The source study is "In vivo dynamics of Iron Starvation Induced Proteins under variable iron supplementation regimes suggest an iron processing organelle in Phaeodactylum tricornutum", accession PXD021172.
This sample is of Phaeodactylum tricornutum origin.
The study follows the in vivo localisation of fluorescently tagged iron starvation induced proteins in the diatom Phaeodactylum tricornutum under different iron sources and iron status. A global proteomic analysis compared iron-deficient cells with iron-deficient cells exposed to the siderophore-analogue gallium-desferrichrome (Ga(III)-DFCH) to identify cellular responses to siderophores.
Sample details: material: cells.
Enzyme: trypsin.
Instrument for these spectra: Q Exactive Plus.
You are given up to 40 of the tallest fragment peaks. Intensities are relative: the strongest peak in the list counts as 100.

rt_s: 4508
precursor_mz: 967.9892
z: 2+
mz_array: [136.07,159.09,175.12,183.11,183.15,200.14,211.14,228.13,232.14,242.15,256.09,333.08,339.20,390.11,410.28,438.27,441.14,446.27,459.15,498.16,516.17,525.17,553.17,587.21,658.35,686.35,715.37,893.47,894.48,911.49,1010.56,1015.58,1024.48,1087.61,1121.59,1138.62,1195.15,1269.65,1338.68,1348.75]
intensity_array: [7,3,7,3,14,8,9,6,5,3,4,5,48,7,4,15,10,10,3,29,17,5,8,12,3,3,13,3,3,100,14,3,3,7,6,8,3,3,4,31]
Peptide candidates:
1. C[+39.9949]VDTGAPIQVPVGPDTLGR: likely
Labelled peaks:
175.12: y1
183.15: int. PI-CO
200.14: int. QV-CO
211.14: int. PI
228.13: int. QV
232.14: y2
242.15: int. IQ
339.20: int. PIQ
438.27: int. PIQV
441.14: b4-H2O
446.27: y4
459.15: b4
498.16: b5-H2O
516.17: b5
587.21: b6
658.35: y6
715.37: y7
911.49: y9
1010.56: y10
1024.48: b10
1121.59: y11-NH3
1138.62: y11
1348.75: y13